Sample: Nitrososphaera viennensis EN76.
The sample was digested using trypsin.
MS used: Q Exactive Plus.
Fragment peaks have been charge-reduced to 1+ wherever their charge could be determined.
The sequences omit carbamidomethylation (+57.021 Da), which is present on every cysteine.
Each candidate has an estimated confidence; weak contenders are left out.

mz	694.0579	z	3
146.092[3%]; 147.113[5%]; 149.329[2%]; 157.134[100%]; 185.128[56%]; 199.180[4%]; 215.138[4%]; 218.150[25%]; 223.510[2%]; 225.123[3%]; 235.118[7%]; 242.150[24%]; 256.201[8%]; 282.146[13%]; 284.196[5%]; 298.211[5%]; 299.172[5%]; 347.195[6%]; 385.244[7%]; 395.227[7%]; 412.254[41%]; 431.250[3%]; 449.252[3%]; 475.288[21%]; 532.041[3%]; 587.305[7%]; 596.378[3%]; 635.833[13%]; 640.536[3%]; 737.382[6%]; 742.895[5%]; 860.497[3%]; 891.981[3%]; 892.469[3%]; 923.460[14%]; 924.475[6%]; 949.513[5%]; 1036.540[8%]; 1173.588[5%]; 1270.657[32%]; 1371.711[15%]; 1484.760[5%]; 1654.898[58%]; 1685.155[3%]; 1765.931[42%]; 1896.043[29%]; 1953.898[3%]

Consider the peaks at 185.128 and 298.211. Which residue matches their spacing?
They sit 113.083 apart, and that matches leucine or isoleucine (L/I) (residue mass 113.084).

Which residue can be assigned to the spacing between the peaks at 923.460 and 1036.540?
Taking the difference yields 113.080, in agreement with leucine or isoleucine (L/I), residue mass 113.084.

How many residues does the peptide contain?
Residue count: 17.

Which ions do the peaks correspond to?
147.113 y1, 157.134 a2, 185.128 b2, 215.138 internal IT, 218.150 y2, 235.118 internal PH, 242.150 internal IQ, 256.201 internal K[Acetyl]I-CO, 284.196 internal K[Acetyl]I, 298.211 b3, 299.172 internal QK[Acetyl], 347.195 y3, 385.244 internal K[Acetyl]IT, 412.254 internal IQK[Acetyl], 449.252 internal ITPH, 475.288 y4, 587.305 y9++, 596.378 b5, 635.833 y10++, 737.382 y6, 742.895 y12++, 891.981 y14++, 923.460 y7, 1036.540 y8, 1173.588 y9, 1270.657 y10, 1371.711 y11, 1654.898 y13, 1765.931 y14-NH3, 1896.043 y15

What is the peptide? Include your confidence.
AIIQK[Acetyl]ITPHLWFDKEAK (confidence 0.90)

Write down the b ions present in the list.
b2, b3 and b5.

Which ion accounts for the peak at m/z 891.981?
The ion at m/z 891.981 is y14++, corresponding to the last 14 residues (QKITPHLWFDKEAK), charge 2+.